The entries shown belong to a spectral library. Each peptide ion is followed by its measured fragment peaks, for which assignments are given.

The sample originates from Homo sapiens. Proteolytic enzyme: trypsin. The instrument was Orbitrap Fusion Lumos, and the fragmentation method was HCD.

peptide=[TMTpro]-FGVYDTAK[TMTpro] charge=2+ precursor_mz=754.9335
(110.071,6); (175.119,15); (178.404,100); (178.411,68);
(230.170,24); (233.180,11); (305.214,22) "intact tag"; (388.288,5);
(424.289,12) "a1"; (451.320,41) "y1"; (452.283,32) "b1"; (509.305,28) "b2";
(522.358,23) "y2"; (580.377,15) "a3"; (608.373,36) "b3"; (623.405,48) "y3";
(659.024,6); (659.358,7); (738.432,22) "y4"; (740.026,7);
(740.359,6); (745.925,6) "precursor-H2O++"; (771.437,21) "b4"; (886.463,59) "b5";
(901.495,34) "y5"; (987.512,18) "b6"; (1057.585,35) "y7"; (1058.549,17) "b7";
(1076.557,5); (1204.651,15); (1276.686,6); (1279.696,11);
(1330.710,8); (1334.723,6); (1346.733,28); (1347.726,41);
(1348.724,65); (1351.734,33); (1352.738,38); (1353.741,49)
Conf.: almost certain, 99%

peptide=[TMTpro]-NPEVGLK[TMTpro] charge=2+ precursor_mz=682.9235
(178.407,45); (230.170,17); (233.180,7); (280.096,5);
(305.214,12) "intact tag"; (391.262,14) "a1"; (414.201,5); (419.257,100) "b1";
(423.207,27); (451.320,38) "y1"; (504.346,6); (506.244,13);
(532.341,26); (552.367,12); (564.404,9) "y2"; (621.425,48) "y3";
(645.353,35) "b3"; (674.410,11) "precursor-NH3++"; (700.431,8); (716.426,7) "a4";
(720.494,26) "y4"; (744.421,25) "b4"; (757.453,15); (786.452,6);
(791.471,5); (801.443,14) "b5"; (809.505,6); (845.407,14);
(870.537,11); (906.558,15); (914.526,16) "b6"; (946.589,85) "y6";
(1060.632,9); (1135.676,6); (1202.712,10); (1203.705,30);
(1204.702,35); (1207.713,20); (1208.716,27); (1209.720,38)
Conf.: almost certain, 98%